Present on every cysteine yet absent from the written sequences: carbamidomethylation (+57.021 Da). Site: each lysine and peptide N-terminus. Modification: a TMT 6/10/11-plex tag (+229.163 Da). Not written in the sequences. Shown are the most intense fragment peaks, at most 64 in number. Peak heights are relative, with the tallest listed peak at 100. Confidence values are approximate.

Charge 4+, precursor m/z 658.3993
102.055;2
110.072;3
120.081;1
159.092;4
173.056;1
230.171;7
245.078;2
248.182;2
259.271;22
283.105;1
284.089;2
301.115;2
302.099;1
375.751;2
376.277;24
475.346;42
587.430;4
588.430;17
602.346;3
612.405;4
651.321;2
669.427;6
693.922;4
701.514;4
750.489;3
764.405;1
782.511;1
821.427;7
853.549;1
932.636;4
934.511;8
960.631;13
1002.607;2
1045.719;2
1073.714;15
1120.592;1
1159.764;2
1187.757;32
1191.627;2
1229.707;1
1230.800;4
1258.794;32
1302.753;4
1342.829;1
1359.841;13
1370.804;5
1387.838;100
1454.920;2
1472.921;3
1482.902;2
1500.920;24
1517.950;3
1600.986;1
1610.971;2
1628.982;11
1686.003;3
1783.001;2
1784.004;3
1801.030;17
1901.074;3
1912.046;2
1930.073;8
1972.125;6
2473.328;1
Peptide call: KYPLLNAEIQGDELIVK
How sure: 99%
Modified residues: only the fixed ones | Calculated monoisotopic mass: 2629.5663 Da | Bonds covered: 15 of 16 | Species: Bacillus subtilis | Measured neutral mass: 2629.568 Da
Peak annotations: 1387.838 b(8), 475.346 y(2), 1187.757 b(6), 1258.794 b(7), 376.277 y(1), 1500.920 b(9), 588.430 y(3), 1801.030 b(12), 1073.714 b(5), 960.631 b(4), 1359.841 a(8), 1628.982 b(10), 1930.073 b(13), 230.171 cleaved tag, 1370.804 b(8)-NH3, 932.636 a(4), 701.514 y(4), 1230.800 a(7), 587.430 b(1), 1472.921 a(9), 750.489 b(2), 1686.003 b(11), 1045.719 a(5), 284.089 internal GDE-H2O, 1159.764 a(6), 301.115 internal QGD, 375.751 b(2)^2+, 102.055 Imm-E, 1482.902 b(9)-H2O, 245.078 internal DE, 1002.607 y(7), 1610.971 b(10)-H2O, 173.056 internal GD, 302.099 internal GDE, 1600.986 a(10)

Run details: Source species: Bacillus subtilis PY79. Experimental condition: strain: PY79; material: mature spores; extract: high pH reversed-phase peptide fraction; fraction: 5. The proteins underwent trypsin digestion. Instrument: Orbitrap Fusion.